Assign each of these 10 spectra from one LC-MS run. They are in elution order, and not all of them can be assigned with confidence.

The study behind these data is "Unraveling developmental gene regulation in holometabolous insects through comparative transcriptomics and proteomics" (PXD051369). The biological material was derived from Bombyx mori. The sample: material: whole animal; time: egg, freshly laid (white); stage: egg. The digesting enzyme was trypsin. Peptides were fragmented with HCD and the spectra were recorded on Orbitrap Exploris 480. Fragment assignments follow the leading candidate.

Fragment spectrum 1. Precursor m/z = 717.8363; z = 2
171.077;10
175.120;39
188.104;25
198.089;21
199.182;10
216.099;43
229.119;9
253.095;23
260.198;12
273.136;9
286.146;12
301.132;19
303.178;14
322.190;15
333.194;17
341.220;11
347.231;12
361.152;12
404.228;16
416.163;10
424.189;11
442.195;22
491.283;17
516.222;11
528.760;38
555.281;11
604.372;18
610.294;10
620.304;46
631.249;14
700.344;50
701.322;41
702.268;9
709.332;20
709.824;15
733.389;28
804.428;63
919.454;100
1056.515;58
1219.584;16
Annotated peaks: no assignments
Proposed peptide: no reliable match

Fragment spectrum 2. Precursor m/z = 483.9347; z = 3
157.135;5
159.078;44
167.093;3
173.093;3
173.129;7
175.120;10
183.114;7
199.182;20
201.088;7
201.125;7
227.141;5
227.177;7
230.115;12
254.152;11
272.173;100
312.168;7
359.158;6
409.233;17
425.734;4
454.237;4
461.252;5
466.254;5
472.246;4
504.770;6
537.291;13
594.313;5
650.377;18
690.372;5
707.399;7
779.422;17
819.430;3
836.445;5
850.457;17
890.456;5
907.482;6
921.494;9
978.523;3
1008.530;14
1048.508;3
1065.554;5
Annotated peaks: no assignments
Proposed peptide: unassigned

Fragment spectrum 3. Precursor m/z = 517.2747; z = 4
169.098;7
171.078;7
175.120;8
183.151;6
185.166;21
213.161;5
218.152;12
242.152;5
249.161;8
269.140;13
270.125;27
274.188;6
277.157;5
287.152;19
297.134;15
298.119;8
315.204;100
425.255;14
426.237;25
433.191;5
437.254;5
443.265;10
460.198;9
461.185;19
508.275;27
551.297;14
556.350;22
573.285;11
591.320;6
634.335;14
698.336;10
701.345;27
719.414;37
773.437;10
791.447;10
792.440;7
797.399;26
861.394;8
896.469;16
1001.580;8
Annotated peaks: y1+ +R 175.120 | y2+ +V 274.188 | y3+ +Y 437.254 | y4+ +N 551.297 | y5+ +M[Oxidation] 698.336 | y6+ +Y 861.394 | b2+ +IV 213.161 | b8+ 896.469 | y5-CH4SO+ 634.335 | y6-CH4SO+ 797.399 | a2+ 185.166
Proposed peptide: IVSMH[Carbamidomethyl]ALSPIVYM[Oxidation]NYVR
How sure: 50%
Not ruled out: [Carbamidomethyl]-IVSMHALSPIVYM[Oxidation]NYVR [15%]; IVSM[Carbamidomethyl]HALSPIVYM[Oxidation]NYVR [5%]
The site of the modification is ambiguous.

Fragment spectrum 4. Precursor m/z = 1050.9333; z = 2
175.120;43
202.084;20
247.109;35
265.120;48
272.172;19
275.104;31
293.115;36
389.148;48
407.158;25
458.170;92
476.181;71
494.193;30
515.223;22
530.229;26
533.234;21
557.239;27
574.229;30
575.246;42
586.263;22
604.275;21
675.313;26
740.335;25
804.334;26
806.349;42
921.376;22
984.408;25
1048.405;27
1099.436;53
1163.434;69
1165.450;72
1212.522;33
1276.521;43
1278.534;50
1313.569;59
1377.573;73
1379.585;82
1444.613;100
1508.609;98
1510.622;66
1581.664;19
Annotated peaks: no assignments
Proposed peptide: none found

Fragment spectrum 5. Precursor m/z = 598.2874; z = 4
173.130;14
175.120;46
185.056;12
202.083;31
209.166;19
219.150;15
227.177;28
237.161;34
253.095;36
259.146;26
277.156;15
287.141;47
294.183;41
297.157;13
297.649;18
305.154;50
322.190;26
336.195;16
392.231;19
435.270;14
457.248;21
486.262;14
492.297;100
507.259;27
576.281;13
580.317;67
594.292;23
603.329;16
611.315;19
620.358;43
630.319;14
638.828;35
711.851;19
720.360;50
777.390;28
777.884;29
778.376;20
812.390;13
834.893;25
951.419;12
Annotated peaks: y1+ +R 175.120 | y2+ +F 322.190 | y3+ +L 435.270 | y4+ +G 492.297 | y5+ +Q 620.358 | y10++ 638.828 | y11++ +Y 720.360 | y5-NH3+ 603.329 | y10-NH3++ 630.319 | y11-NH3++ 711.851
Proposed peptide: [Carbamyl]-VIHDSQNNYDREQQQGLFR
How sure: 35%
Not ruled out: none in contention

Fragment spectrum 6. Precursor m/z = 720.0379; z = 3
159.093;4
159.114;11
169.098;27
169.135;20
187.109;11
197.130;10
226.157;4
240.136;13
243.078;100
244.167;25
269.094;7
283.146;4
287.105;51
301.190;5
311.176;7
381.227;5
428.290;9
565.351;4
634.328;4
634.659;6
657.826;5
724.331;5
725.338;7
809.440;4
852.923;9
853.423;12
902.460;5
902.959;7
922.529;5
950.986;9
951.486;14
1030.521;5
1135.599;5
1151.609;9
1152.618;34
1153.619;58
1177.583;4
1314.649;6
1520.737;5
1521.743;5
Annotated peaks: y2+ +PK 244.167 | y3+ +H 381.227 | y5+ +LA 565.351 | y10+ 1177.583 | y11+ +H 1314.649 | y11++ 657.826 | y14++ +NLY 852.923 | y15++ +V 902.460 | y16++ +P 950.986 | y16+++ 634.328 | b2+ +VS 187.109 | y2-H2O+ 226.157 | b2-H2O+ 169.098 | b3-H2O+ 240.136 | a2+ 159.114 | PVN internal 311.176 | imm W 159.093 | y16+++ M+1 634.659 | y14++ M+1 853.423 | y15++ M+1 902.959 | y16++ M+1 951.486
Proposed peptide: VSAPVNLYHSHDAW[Oxidation]LAHPK
How sure: 45%
Not ruled out: VSAPVNLYHSH[Oxidation]DAWLAHPK [25%]
The site of the modification is ambiguous.

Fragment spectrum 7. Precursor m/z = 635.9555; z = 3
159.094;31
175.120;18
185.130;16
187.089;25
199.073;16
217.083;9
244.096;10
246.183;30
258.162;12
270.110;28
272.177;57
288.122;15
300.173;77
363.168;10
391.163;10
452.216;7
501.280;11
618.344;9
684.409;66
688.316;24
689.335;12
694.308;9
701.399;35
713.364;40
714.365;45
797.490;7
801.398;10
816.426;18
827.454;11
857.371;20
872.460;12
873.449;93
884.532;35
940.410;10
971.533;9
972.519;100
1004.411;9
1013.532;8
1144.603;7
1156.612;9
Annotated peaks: y2+ +VK 246.183 | y5+ +W[Dioxidation]DD 694.308 | y6+ +Y 857.371 | y7+ +M[Oxidation] 1004.411 | b6+ 688.316 | b7+ +L 801.398 | y7-CH4SO+ 940.410 | imm W 159.094
Proposed peptide: KITDDDLTM[Oxidation]YW[Dioxidation]DDVK
How sure: 40%
Not ruled out: none in contention

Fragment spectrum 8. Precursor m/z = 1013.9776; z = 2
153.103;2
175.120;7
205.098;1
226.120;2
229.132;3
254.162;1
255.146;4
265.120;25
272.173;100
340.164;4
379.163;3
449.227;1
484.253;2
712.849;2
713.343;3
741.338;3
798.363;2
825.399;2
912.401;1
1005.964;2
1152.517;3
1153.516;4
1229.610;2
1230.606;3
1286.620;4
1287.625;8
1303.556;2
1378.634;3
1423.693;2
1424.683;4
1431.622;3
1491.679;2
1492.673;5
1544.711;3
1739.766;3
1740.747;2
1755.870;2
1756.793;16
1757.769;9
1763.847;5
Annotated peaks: y1+ +R 175.120 | y2+ +P 272.173 | y4+ +PD 484.253 | y10+ 1229.610 | y11+ +G 1286.620 | y12+ +H 1423.693 | b2+ +LE[Cation:Na] 265.120 | b3+ +N 379.163 | b6+ +PQH 741.338 | b7+ +G 798.363 | b8+ +N 912.401 | y2-H2O+ 254.162 | y2-NH3+ 255.146 | a6+ 713.343 | PQ internal 226.120 | NPQ internal 340.164
Proposed peptide: LENPQHGNFNEQLPDPR, carrying a sodium ion in place of a proton (+21.982 Da) at an undetermined site
How sure: 90%
Not ruled out: none in contention

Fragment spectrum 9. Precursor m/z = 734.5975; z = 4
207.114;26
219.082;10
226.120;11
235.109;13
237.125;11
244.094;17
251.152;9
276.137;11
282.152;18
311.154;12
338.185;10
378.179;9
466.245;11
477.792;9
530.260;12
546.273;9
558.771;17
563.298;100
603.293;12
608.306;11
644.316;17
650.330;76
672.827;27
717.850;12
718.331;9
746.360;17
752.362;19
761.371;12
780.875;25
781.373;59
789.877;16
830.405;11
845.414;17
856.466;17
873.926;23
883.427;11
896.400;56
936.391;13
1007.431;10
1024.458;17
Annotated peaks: y2+ +YR 338.185 | y3+ +Q 466.245 | y4+ +P 563.298 | y4++ 282.152 | y5+ +S 650.330 | y6+ +M 781.373 | y7+ +D 896.400 | y8+ +Q 1024.458 | b10++ 558.771 | b11++ +V 608.306 | b12++ +E 672.827 | b13++ +F 746.360 | b14++ +S 789.877 | y4-NH3+ 546.273 | y8-NH3+ 1007.431 | b14-H2O++ 780.875 | b15-H2O++ 830.405 | b16-H2O++ 873.926 | FS-CO internal 207.114 | M[Oxidation]A internal 219.082 | PQ internal 226.120 | FS internal 235.109 | QD internal 244.094 | FQ internal 276.137
Proposed peptide: AIVM[Oxidation]AH[Carbamidomethyl]APDHVEFSVSFQDMSPQYR
How sure: 30%
Not ruled out: AIVM[Oxidation]AHAPDH[Carbamidomethyl]VEFSVSFQDMSPQYR [25%]; [Carbamidomethyl]-AIVM[Oxidation]AHAPDHVEFSVSFQDMSPQYR [10%]; AIVM[Oxidation]AHAPD[Carbamidomethyl]HVEFSVSFQDMSPQYR [5%]
The site of the modification is ambiguous.

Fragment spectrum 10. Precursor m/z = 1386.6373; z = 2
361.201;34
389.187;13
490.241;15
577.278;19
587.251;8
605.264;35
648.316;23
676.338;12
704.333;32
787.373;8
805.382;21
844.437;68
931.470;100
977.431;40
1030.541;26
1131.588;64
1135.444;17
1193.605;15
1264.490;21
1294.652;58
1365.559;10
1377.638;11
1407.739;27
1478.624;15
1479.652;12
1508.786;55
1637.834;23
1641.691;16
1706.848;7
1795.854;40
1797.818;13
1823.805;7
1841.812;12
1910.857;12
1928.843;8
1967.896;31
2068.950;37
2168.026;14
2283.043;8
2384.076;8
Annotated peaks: y2+ +WR 361.201 | y3+ +E 490.241 | y4+ +S 577.278 | y5+ +A 648.316 | y7+ +PV 844.437 | y8+ +S 931.470 | y9+ +V 1030.541 | y10+ +T 1131.588 | y11+ +Y 1294.652 | y12+ +L 1407.739 | y13+ +T 1508.786 | y14+ +E 1637.834 | b10+ 1135.444 | b11+ +E 1264.490 | b13+ +TL 1478.624 | b14+ +Y 1641.691 | b16+ +TV 1841.812 | b17+ +S 1928.843 | b21+ 2283.043 | b16-H2O+ 1823.805 | p-H2O++ 1377.638
Proposed peptide: KM[Oxidation]ETD[Dehydrated]VTGDC[Carbamidomethyl]ETLYTVSPVASEWR
How sure: 25%
Not ruled out: KM[Oxidation]ETDVTGD[Dehydrated]C[Carbamidomethyl]ETLYTVSPVASEWR [20%]; KM[Oxidation]ETDVT[Dehydrated]GDC[Carbamidomethyl]ETLYTVSPVASEWR [15%]; KM[Oxidation]ET[Dehydrated]DVTGDC[Carbamidomethyl]ETLYTVSPVASEWR [15%]
The site of the modification is ambiguous.